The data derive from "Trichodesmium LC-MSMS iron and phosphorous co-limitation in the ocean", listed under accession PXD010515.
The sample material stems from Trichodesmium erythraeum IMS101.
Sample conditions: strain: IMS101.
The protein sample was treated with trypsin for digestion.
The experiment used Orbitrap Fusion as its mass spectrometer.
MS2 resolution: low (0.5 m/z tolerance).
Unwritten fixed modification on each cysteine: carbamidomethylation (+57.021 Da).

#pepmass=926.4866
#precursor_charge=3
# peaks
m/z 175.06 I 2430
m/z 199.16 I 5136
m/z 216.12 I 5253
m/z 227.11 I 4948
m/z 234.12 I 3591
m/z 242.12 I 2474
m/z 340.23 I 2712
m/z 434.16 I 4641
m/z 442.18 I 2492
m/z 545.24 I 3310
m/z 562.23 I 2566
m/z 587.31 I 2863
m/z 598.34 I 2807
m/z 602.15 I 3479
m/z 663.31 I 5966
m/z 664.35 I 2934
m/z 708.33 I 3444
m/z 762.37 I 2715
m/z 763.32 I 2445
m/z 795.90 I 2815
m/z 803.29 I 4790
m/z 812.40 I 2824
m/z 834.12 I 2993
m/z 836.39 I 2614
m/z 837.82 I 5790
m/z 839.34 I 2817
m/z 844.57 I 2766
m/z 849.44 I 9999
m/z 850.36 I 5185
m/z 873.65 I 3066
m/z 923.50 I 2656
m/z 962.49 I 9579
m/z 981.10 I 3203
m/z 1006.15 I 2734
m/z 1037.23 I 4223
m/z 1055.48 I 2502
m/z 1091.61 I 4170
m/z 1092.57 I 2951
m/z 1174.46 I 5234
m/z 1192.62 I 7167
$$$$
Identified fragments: y2 = 234.12 | y4 = 434.16 | y5 = 562.23 | y6 = 663.31 | y7 = 762.37 | y8 = 849.44 | y9 = 962.49 | y10 = 1091.61 | y11 = 1192.62 | b2 = 227.11 | b3 = 340.23 | y5-NH3 = 545.24 | b8-H2O = 812.40 | a2 = 199.16 | y15-NH3²⁺ or y15-H2O²⁺ = 795.90 | y6 13C = 664.35 | y8 13C = 850.36 | y10 13C = 1092.57
Rank 1: LILQTSSSPENSSQLTELSVTQSLSK 90%
Modifications: none
Chemical formula: C117H201N31O46
Calculated monoisotopic mass: 2776.4342 Da
Precursor error: +1.4 ppm
Bond coverage: 11 of 25
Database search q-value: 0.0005
Protein match: Peptidase S1 and S6, chymotrypsin/Hap (Tery_5059, Q10UW0)
Organism: Trichodesmium erythraeum
Measured neutral mass: 2776.438 Da
Order not shown by the fragments: Q4-L15, S23-L24, S25-K26